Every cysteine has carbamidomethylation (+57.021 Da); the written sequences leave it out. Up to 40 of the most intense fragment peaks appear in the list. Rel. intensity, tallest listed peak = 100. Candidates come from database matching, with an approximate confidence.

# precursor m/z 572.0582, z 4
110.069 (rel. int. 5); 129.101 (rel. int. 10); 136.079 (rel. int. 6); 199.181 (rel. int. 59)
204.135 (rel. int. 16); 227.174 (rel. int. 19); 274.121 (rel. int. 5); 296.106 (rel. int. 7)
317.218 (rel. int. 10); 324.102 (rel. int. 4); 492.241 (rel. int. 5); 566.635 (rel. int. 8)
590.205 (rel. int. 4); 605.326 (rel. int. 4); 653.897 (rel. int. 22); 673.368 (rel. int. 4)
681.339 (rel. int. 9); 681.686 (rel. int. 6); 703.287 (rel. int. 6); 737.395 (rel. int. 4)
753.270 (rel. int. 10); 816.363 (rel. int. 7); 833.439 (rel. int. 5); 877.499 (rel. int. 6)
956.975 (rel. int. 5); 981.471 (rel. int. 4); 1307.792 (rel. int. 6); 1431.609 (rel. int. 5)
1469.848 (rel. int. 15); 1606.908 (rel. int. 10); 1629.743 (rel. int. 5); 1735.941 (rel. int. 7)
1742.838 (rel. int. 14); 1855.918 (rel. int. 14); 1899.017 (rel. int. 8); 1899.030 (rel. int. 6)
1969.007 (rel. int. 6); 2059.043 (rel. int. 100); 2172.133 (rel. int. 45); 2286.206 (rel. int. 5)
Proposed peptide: LLCYEHYPNVRPDVVLLGK
Probability: 99%
Chemical formula: C105H165N27O28S | Calculated mass: 2284.2038 Da | Precursor mass error: -0.1 ppm | Matched intensity: 75% | Bond coverage: 10 of 18 | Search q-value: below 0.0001
Marked peaks:
110.069 (rel. int. 5) <imm(H)>; 129.101 (rel. int. 10) <y1-H2O>; 136.079 (rel. int. 6) <unknown>; 199.181 (rel. int. 59) <a2>
204.135 (rel. int. 16) <y2>; 227.174 (rel. int. 19) <b2>; 274.121 (rel. int. 5) <int LC>; 296.106 (rel. int. 7) <int CY-CO>
317.218 (rel. int. 10) <y3>; 324.102 (rel. int. 4) <int CY>; 492.241 (rel. int. 5) <unknown>; 566.635 (rel. int. 8) <unknown>
590.205 (rel. int. 4) <int CYEH>; 605.326 (rel. int. 4) <unknown>; 653.897 (rel. int. 22) <y12++>; 673.368 (rel. int. 4) <unknown>
681.339 (rel. int. 9) <unknown>; 681.686 (rel. int. 6) <unknown>; 703.287 (rel. int. 6) <unknown>; 737.395 (rel. int. 4) <unknown>
753.270 (rel. int. 10) <unknown>; 816.363 (rel. int. 7) <b6>; 833.439 (rel. int. 5) <unknown>; 877.499 (rel. int. 6) <unknown>
956.975 (rel. int. 5) <unknown>; 981.471 (rel. int. 4) <unknown>; 1307.792 (rel. int. 6) <unknown>; 1431.609 (rel. int. 5) <unknown>
1469.848 (rel. int. 15) <y13>; 1606.908 (rel. int. 10) <y14>; 1629.743 (rel. int. 5) <unknown>; 1735.941 (rel. int. 7) <y15>
1742.838 (rel. int. 14) <unknown>; 1855.918 (rel. int. 14) <b15>; 1899.017 (rel. int. 8) <y16>; 1899.030 (rel. int. 6) <unknown>
1969.007 (rel. int. 6) <b16>; 2059.043 (rel. int. 100) <y17>; 2172.133 (rel. int. 45) <y18>; 2286.206 (rel. int. 5) <unknown>

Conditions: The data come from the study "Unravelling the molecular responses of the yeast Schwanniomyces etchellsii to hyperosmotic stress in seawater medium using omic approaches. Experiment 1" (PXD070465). Sample details: organism: Schwanniomyces etchellsii; strain: CECT 11406; material: yeast cells. The protease used was trypsin. Instrument: TripleTOF 6600+.